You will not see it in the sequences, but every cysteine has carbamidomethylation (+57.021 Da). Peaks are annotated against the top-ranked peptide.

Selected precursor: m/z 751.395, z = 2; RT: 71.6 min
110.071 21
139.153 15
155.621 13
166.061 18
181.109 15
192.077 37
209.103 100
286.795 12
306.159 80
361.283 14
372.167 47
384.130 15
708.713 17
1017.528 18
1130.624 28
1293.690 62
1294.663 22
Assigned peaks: 110.071 (imm. H), 181.109 (a_2), 209.103 (b_2), 306.159 (y_2), 372.167 (b_3), 1130.624 (y_9), 1293.690 (y_10)
ID: AHYLEK[+42.0106]ALLDMR
Reliability: probable
Alternative assignments: none close
Mods: acetylation on K6
Chemical formula: C67H108N18O19S
Bonds covered: 3 of 11
Source protein: Carnitine O-acetyltransferase (Crat, P47934)
Residues: 604-615
Organism: Mus musculus
Order not shown by the fragments: A1-H2, L4-D10, M11-R12

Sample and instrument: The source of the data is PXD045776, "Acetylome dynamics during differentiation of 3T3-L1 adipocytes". Derived from Mus musculus. Experimental condition: strain: 3T3-L1; material: differentiating adipocyte cells; extract: acetyl-lysine peptide immunoaffinity enrichment. The protein sample was treated with trypsin for digestion. MS instrument: Q Exactive HF.